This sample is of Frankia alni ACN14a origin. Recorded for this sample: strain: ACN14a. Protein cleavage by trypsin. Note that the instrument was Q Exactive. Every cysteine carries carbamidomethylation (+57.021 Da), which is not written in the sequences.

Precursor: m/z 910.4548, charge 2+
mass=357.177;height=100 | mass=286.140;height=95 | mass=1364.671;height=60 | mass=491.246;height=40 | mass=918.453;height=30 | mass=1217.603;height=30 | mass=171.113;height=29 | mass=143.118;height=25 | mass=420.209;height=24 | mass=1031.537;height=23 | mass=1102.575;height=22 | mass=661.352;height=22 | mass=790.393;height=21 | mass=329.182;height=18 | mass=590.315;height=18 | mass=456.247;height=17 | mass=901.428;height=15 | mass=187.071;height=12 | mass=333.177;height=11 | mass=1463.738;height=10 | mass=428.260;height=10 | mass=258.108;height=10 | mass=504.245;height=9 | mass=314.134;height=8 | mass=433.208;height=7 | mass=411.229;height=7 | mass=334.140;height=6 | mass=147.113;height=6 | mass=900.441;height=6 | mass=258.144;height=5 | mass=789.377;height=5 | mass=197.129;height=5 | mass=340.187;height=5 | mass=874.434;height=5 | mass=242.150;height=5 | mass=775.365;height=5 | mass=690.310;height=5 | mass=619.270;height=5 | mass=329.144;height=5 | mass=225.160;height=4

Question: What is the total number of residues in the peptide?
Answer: 18 residues in total.

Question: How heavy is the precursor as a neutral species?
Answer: 1818.895 Da, calculated as (m/z − 1.00728) × 2.

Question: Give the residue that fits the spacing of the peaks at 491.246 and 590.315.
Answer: Peak-to-peak difference 99.069; matches valine (V), residue mass 99.068.

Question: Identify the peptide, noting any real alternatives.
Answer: AVDAVFDAIQEAVASGEK
ID confidence: 99%

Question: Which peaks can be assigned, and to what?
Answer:
b4	357.177
b3	286.140
y13	1364.671
y5	491.246
y9	918.453
y12	1217.603
b2	171.113
a2	143.118
y4	420.209
y10	1031.537
y11	1102.575
y7	661.352
y8	790.393
a4	329.182
y6	590.315
b5	456.247
y9-NH3	901.428
internal DA	187.071
y3	333.177
y14	1463.738
internal QE	258.108
internal DAVF	433.208
internal FDA	334.140
y1	147.113
y9-H2O	900.441
a3	258.144
b8	789.377
internal IQ	242.150
internal QEA	329.144

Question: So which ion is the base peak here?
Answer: Peak at m/z 357.177, assigned b4: the first 4 residues (AVDA), charge 1+.